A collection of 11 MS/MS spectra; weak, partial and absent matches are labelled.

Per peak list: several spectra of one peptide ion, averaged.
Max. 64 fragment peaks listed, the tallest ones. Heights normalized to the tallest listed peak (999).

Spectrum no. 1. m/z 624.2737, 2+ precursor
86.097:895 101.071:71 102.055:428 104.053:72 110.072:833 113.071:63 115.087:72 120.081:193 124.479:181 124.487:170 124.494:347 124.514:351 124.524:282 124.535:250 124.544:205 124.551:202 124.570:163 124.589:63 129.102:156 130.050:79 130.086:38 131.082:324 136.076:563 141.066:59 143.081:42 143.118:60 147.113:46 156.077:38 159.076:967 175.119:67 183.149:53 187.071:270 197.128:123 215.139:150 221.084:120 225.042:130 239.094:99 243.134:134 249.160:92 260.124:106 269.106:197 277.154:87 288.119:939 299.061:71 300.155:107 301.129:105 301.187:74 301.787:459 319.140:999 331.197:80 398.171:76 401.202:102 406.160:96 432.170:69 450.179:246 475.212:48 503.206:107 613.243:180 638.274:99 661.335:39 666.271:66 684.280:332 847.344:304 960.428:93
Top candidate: TGELYAYMHY - confident, 99%
Order taken from the database: T1-G2, H9-Y10
Ion assignments:
86.097,L/I immonium
102.055,E immonium
104.053,M immonium
110.072,H immonium
131.082,a2
136.076,Y immonium
141.066,b2-H2O
159.076,b2
187.071,GE internal
215.139,EL-CO internal
243.134,EL internal
249.160,LY-CO internal
260.124,a3
269.106,MH internal
277.154,LY internal
288.119,b3
300.155,GEL internal
301.129,y2-H2O
319.140,y2
398.171,YAY internal
401.202,b4
432.170,y3-H2O
450.179,y3
503.206,AYMH internal
613.243,y4
684.280,y5
847.344,y6
960.428,y7

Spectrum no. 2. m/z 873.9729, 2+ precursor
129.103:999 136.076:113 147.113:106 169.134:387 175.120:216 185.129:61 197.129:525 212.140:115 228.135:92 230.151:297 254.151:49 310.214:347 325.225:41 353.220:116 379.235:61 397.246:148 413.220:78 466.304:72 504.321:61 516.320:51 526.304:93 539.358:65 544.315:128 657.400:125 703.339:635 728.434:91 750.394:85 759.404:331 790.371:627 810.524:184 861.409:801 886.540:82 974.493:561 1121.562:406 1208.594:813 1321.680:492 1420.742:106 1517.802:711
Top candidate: TKPVLSFLASPGGTSER - confident, 99%
Order taken from the database: T1-K2, P11-E16
Ion assignments:
169.134,PV-CO internal
175.120,y1
185.129,LA internal
197.129,PV internal
212.140,b2-H2O
230.151,b2
310.214,PVL internal
325.225,KPV internal
397.246,PVLS internal
539.358,b5
544.315,PVLSF internal
657.400,PVLSFL internal
703.339,y7
750.394,y15-H2O++
759.404,y15++
790.371,y8
861.409,y9
886.540,b8
974.493,y10
1121.562,y11
1208.594,y12
1321.680,y13
1420.742,y14
1517.802,y15

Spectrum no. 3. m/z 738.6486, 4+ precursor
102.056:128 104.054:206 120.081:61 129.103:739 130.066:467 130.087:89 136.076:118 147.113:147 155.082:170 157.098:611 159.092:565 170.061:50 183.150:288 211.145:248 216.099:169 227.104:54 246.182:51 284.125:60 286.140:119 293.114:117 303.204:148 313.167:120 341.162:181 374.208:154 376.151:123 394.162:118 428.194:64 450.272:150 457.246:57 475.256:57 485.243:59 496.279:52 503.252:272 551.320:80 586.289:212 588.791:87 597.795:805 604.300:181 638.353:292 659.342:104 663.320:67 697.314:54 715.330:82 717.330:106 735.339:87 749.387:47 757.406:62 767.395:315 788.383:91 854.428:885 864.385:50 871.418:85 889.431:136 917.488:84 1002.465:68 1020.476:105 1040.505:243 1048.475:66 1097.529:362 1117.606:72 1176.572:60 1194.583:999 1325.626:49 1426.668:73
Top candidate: TN[Deamidated]LTPDKLGVVALDPDALSISGLHNYVK - tentative, 60%
Ion assignments:
129.103,y1-H2O
130.087,y1-NH3
136.076,Y immonium
147.113,y1
246.182,y2
757.406,y14++
917.488,y8
1117.606,y10

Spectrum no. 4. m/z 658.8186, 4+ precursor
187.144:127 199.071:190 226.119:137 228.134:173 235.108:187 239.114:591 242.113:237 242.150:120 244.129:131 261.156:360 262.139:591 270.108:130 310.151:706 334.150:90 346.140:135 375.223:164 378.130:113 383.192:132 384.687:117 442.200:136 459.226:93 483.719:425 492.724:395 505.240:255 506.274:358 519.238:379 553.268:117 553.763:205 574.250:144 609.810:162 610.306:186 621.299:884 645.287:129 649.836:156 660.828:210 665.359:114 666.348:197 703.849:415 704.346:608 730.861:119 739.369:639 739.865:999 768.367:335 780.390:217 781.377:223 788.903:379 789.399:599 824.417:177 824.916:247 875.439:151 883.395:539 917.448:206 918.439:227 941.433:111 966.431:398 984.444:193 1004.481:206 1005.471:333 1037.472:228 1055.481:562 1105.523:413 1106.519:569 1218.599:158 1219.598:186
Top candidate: THAPVDFDTAVASTITSHDAGYIN[Deamidated]K - confident, 99%
Order taken from the database: T1-H2, P4-V5, A20-Y22, N24-K25
Ion assignments:
239.114,b2
242.150,AVA internal
244.129,y2-H2O
262.139,y2
310.151,b3
375.223,y3
378.130,DFD internal
383.192,APVD internal
384.687,b7++
442.200,b8++
459.226,PVDF internal
483.719,b9-H2O++
492.724,b9++
506.274,b5
519.238,b10-H2O++
553.763,y10++
574.250,PVDFD internal
610.306,y11++
621.299,b6
660.828,y12++
666.348,y6
704.346,y13++
730.861,y14-H2O++
739.865,y14++
768.367,b7
780.390,y15-H2O++
781.377,y7
789.399,y15++
824.916,y16++
875.439,y17++
883.395,b8
917.448,b18-H2O++
918.439,y8
966.431,b9-H2O
984.444,b9
1005.471,y9
1037.472,b10-H2O
1055.481,b10
1106.519,y10
1219.598,y11

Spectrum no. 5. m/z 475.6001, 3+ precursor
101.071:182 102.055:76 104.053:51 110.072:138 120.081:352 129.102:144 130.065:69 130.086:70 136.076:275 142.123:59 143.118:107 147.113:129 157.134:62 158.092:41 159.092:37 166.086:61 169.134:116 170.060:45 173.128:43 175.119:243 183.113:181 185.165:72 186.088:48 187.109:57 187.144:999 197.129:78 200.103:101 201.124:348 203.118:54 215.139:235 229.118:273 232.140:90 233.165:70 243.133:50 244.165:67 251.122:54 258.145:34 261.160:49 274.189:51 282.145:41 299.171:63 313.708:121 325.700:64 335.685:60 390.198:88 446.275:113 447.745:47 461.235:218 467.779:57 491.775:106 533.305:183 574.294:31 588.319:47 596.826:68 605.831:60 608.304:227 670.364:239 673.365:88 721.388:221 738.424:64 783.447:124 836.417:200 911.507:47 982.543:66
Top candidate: TLEVAQLHSTLGR - confident, 99%
Order taken from the database: T1-L2, E3-V4, T10-L11
Ion assignments:
101.071,Q immonium
102.055,E immonium
110.072,H immonium
158.092,y1-NH3
175.119,y1
187.144,a2
197.129,b2-H2O
215.139,b2
232.140,y2
299.171,VAQ internal
335.685,y6++
446.275,y4
447.745,y8-NH3++
491.775,y9++
533.305,y5
588.319,b11-H2O++
596.826,y11-H2O++
605.831,y11++
670.364,y6
783.447,y7
911.507,y8
982.543,y9

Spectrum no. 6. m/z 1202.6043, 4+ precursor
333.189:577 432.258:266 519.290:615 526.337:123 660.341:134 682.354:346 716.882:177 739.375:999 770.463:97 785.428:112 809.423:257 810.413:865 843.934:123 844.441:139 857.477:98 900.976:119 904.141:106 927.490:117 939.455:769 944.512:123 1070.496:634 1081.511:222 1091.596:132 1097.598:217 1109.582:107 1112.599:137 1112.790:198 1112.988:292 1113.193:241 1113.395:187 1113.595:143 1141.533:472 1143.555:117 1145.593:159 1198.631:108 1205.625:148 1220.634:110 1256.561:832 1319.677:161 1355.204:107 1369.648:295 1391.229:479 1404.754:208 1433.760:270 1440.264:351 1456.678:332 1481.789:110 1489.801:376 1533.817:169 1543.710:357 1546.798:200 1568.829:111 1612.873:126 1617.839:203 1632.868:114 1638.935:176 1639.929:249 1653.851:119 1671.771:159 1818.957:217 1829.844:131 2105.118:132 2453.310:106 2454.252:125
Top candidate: SVVQTVRSSFNNINASISSINAYKQAVVSAQSSLDAMEAGYSVGTR - confident, 99%
Order taken from the database: S1-S9, S16-I20, N21-A22, Y23-Q25, S29-A30, G44-R46
Ion assignments:
333.189,y3
432.258,y4
519.290,y5
660.341,b12++
682.354,y6
716.882,b13++
739.375,y7
809.423,b15++
810.413,y8
843.934,b16-H2O++
844.441,b16-H2O++ 13C
900.976,b17-NH3++
927.490,b26+++
939.455,y9
944.512,b9
1070.496,y10
1091.596,b10
1141.533,y11
1145.593,b22++
1205.625,b11
1256.561,y12
1319.677,b12
1355.204,b25++
1369.648,y13
1440.264,b27++
1456.678,y14
1489.801,b28++
1543.710,y15
1546.798,b14
1568.829,b30++
1617.839,b15
1632.868,b31++
1671.771,y16
1829.844,y18
2105.118,b20

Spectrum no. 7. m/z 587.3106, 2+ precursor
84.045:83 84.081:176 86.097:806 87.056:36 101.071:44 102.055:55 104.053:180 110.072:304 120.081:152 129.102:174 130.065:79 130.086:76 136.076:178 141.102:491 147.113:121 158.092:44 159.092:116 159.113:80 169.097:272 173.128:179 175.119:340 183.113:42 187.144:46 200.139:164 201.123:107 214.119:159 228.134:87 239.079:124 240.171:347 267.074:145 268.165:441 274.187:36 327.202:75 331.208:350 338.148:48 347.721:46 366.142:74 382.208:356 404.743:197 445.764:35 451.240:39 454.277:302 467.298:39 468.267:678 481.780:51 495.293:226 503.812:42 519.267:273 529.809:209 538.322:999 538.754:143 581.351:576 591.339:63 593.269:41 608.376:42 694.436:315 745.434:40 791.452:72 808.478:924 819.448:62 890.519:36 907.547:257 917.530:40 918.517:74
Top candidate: S[Phospho]VVNLIHGVR - confident, 99%
Order taken from the database: none
Ion assignments:
86.097,L/I immonium
87.056,N immonium
110.072,H immonium
158.092,y1-NH3
169.097,b2-H3PO4
175.119,y1
200.139,NL-CO internal
214.119,VN internal
228.134,NL internal
239.079,a2
267.074,b2
268.165,b3-H3PO4
274.187,y2
327.202,VNL internal
331.208,y3
338.148,a3
347.721,y6++
366.142,b3
382.208,b4-H3PO4
404.743,y7++
445.764,y8-NH3++
451.240,y4-NH3
454.277,y8++
468.267,y4
495.293,b5-H3PO4
503.812,y9++
538.322,parent-H3PO4++
581.351,y5
593.269,b5
608.376,b6-H3PO4
694.436,y6
745.434,b7-H3PO4
791.452,y7-NH3
808.478,y7
890.519,y8-NH3
907.547,y8

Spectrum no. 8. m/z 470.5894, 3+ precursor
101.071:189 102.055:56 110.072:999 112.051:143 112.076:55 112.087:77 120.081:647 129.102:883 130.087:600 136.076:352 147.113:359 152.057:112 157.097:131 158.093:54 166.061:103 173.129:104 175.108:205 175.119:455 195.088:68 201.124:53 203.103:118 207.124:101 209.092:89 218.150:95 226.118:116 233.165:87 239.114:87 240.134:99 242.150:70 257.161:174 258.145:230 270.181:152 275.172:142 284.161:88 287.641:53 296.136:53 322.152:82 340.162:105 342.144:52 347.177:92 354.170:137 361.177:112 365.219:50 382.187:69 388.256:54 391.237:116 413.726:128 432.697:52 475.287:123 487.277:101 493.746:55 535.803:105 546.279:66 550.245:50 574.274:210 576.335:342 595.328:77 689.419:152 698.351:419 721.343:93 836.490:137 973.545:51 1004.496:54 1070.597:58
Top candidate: TTHPHFITSIQK - confident, 99%
Order taken from the database: none
Ion assignments:
101.071,Q immonium
110.072,H immonium
120.081,F immonium
129.102,y1-H2O
130.087,y1-NH3
147.113,y1
173.129,SI-CO internal
175.108,a2
201.124,SI internal
203.103,b2
239.114,TH internal
242.150,IQ internal
257.161,y2-H2O
258.145,y2-NH3
275.172,y2
287.641,b5++
322.152,b3-H2O
340.162,b3
361.177,b6++
382.187,PHF internal
388.256,y3
475.287,y4
487.277,y8++
535.803,y9++
546.279,a5
574.274,b5
576.335,y5
595.328,y10-H2O++
689.419,y6
721.343,b6
836.490,y7
973.545,y8
1004.496,b9-H2O
1070.597,y9

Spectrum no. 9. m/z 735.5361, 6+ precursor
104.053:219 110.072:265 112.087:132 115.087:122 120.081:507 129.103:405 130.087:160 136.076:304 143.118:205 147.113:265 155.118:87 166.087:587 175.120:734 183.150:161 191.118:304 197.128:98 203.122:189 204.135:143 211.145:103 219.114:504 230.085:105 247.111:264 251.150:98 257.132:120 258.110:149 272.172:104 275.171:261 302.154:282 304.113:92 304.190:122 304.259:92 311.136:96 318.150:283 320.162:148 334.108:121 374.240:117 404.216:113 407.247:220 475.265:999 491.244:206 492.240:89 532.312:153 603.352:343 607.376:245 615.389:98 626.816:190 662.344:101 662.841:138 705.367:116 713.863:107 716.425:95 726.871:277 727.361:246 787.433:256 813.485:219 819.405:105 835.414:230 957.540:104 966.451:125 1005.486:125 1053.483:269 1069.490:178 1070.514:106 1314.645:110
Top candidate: TTAKALGGGFPVGALLATEEC[Carbamidomethyl]ASVM[Oxidation]TVGTHGTTYGGN[Deamidated]PLASAVAGK - tentative, 60%
Ion assignments:
104.053,M immonium
110.072,H immonium
120.081,F immonium
129.103,y1-H2O
130.087,y1-NH3
136.076,Y immonium
147.113,y1
204.135,y2
275.171,y3
302.154,GFP internal
374.240,y4
407.247,y9++
532.312,y6
603.352,y7
716.425,y8
813.485,y9

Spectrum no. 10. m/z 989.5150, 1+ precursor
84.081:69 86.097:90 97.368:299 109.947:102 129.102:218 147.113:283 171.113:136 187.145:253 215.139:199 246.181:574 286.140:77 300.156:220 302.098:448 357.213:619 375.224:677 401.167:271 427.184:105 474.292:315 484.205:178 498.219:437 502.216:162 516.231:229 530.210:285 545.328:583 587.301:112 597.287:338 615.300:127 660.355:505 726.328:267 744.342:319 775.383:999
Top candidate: TLN[Deamidated]DAVEVK - confident, 99%
Order taken from the database: T1-L2
Ion assignments:
84.081,K-NH3 immonium
86.097,L/I immonium
129.102,y1-H2O
147.113,y1
171.113,AV internal
187.145,a2
215.139,b2
246.181,y2
286.140,DAV internal
300.156,AVE internal
302.098,N[Deamidated]DA internal
357.213,y3-H2O
375.224,y3
401.167,N[Deamidated]DAV internal
427.184,b4-H2O
474.292,y4
498.219,b5-H2O
516.231,b5
545.328,y5
587.301,a6
597.287,b6-H2O
615.300,b6
660.355,y6
726.328,b7-H2O
744.342,b7
775.383,y7

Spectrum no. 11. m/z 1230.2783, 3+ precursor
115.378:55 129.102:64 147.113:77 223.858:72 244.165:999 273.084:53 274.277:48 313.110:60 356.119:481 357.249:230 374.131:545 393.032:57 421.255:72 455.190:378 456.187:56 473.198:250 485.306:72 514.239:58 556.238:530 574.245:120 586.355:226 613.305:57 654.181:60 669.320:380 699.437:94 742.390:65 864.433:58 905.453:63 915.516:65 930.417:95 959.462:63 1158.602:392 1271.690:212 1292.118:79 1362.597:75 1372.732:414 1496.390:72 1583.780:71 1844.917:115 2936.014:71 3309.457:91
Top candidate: TPVAWWM[Oxidation]LHEETVYKGGDTVTLNETDLTQIPK - fairly confident, 90%
Order taken from the database: T1-V20, N23-E24, T25-D26
Ion assignments:
129.102,y1-H2O
147.113,y1
244.165,y2
357.249,y3
485.306,y4
586.355,y5
699.437,y6
864.433,y16-NH3++
915.516,y8
1158.602,y10
1271.690,y11
1372.732,y12
1844.917,parent++

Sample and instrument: The sample derives from Escherichia coli. Note that fragmentation was by HCD.